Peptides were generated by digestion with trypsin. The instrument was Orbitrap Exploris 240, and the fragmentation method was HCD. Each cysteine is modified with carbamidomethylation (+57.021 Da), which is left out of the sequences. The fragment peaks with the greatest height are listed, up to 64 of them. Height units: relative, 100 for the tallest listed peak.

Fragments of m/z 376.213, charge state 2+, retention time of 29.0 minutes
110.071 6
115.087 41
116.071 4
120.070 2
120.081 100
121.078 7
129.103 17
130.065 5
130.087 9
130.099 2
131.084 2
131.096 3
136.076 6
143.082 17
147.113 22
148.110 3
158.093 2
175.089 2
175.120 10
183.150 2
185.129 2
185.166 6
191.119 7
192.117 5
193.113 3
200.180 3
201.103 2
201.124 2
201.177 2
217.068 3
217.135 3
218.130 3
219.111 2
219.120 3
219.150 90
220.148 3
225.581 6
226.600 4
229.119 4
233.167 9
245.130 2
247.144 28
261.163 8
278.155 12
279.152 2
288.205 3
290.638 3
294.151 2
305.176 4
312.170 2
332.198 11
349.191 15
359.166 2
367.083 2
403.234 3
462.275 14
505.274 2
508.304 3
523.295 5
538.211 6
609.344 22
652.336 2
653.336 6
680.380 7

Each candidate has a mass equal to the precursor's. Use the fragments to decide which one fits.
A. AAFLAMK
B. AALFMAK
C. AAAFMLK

A fits best.

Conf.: 0.99
Assignments: 115.087 = a2 | 120.081 = immonium F | 129.103 = y1-H2O | 130.087 = y1-NH3 | 143.082 = b2 | 147.113 = y1 | 185.129 = internal LA | 191.119 = internal AF-CO | 219.111 = internal AF | 233.167 = internal FL-CO | 261.163 = internal FL | 278.155 = y2 | 305.176 = y5++ | 332.198 = internal AFL | 349.191 = y3 | 403.234 = b4 | 462.275 = y4 | 609.344 = y5 | 680.380 = y6